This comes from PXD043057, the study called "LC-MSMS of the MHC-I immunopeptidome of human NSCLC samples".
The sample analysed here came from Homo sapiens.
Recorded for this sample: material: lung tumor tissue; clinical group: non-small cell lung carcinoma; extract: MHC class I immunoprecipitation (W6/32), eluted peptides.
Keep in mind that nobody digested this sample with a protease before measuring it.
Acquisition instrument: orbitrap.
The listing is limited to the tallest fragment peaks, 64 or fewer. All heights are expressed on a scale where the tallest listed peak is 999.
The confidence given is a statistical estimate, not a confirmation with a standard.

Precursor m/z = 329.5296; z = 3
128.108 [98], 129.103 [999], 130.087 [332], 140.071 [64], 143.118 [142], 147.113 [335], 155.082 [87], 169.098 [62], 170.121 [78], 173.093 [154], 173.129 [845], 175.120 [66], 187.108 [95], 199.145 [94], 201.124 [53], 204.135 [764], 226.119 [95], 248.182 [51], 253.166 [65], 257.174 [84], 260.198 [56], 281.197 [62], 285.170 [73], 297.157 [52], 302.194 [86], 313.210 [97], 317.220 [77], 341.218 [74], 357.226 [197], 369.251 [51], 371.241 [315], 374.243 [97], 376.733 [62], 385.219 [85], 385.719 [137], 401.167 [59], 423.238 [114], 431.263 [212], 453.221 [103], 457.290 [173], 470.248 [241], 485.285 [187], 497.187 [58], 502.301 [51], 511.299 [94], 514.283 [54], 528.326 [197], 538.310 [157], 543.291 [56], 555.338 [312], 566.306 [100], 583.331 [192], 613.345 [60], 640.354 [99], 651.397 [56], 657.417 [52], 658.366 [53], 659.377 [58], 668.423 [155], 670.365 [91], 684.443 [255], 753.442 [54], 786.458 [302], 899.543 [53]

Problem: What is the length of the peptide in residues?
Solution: 10 residues long.

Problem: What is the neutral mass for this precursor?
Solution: 985.567 Da, found by subtracting 1.00728 from the m/z and multiplying the difference by 3.

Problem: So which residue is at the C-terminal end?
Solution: K (lysine).

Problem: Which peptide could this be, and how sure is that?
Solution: SIRQAGGIGK
Confidence: 99%

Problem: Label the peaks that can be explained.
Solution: 129.103 [y_1-H2O] | 130.087 [y_1-NH3] | 147.113 [y_1] | 173.129 [a_2] | 187.108 [y_2-NH3] | 201.124 [b_2] | 204.135 [y_2] | 257.174 [int. RQ-CO] | 285.170 [int. RQ] | 317.220 [y_3] | 357.226 [b_3] | 374.243 [y_4] | 385.219 [y_8-NH3++] | 431.263 [y_5] | 457.290 [a_4] | 485.285 [b_4] | 502.301 [y_6] | 538.310 [b_5-H2O] | 613.345 [b_6] | 670.365 [b_7] | 786.458 [y_8] | 899.543 [y_9]

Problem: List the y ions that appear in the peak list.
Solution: y1, y2, y3, y4, y5, y6, y8 and y9.

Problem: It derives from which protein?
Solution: WASH complex subunit 1 (WASHC1, A8K0Z3), residues 368 to 377; it is shared, with other genes numbering 4.